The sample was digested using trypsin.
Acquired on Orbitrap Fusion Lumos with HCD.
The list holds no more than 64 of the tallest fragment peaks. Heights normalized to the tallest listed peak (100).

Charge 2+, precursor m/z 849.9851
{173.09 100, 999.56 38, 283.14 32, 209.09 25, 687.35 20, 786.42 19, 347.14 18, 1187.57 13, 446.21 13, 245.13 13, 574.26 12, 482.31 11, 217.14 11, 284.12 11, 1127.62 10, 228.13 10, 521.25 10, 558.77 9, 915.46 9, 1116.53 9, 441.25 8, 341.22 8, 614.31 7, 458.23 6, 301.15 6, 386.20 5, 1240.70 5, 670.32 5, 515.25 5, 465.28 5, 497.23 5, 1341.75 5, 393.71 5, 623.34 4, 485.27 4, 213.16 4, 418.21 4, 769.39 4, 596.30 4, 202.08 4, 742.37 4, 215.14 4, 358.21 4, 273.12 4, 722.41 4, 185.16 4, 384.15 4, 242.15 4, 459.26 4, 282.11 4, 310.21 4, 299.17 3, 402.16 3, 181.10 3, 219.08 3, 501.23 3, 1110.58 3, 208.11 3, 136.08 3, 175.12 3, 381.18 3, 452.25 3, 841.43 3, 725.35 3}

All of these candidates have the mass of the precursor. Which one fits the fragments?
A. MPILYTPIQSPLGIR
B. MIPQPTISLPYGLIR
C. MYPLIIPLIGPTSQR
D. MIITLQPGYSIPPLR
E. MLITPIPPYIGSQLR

Best fit: D

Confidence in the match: confident
Marked peaks: 136.08: imm Y, 175.12: y1, 217.14: a2, 245.13: b2, 283.14: internal-QPG, 358.21: b3, 441.25: b4-H2O, 459.26: b4, 465.28: y4-NH3, 482.31: y4, 999.56: y9, 1110.58: y10-NH3, 1127.62: y10, 1240.70: y11, 1341.75: y12